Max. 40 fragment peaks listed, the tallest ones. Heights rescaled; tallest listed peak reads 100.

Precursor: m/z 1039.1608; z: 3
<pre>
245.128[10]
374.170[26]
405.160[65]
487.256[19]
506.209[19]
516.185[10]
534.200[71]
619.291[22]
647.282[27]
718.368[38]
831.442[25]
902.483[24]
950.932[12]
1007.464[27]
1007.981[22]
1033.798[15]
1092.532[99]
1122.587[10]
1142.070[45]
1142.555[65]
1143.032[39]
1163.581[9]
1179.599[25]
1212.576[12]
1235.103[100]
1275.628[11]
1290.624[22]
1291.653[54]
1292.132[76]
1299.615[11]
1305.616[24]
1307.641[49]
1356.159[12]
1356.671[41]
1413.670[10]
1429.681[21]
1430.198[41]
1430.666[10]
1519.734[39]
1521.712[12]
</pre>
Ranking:
  C(+57.02)PFEIWVGILGNTSPDQGGYALGAWQTR + a sodium ion in place of a proton (+21.982 Da) (site open) (90%)
Organism: Dreissena polymorpha; Precursor neutral mass: 3114.461 Da
Fragment matches: 1235.103 = y23^2+, 1092.532 = y21^2+, 534.200 = b4, 405.160 = b3, 1291.653 = y24^2+, 1307.641 = y12, 1142.070 = y22^2+, 718.368 = y6, 647.282 = b5, 1007.464 = y19^2+, 374.170 = internal PFE, 1179.599 = y11, 831.442 = y7, 902.483 = y8, 1290.624 = y12-NH3, 619.291 = a5, 1429.681 = y26^2+, 506.209 = a4, 487.256 = internal PFEI, 950.932 = y18^2+, 1356.159 = y25^2+, 1122.587 = y10, 245.128 = internal PF, 516.185 = b4-H2O

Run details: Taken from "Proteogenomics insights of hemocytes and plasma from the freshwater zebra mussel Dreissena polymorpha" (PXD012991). Source species: Dreissena polymorpha. Digestion was done with trypsin. The instrument in this experiment was Q Exactive.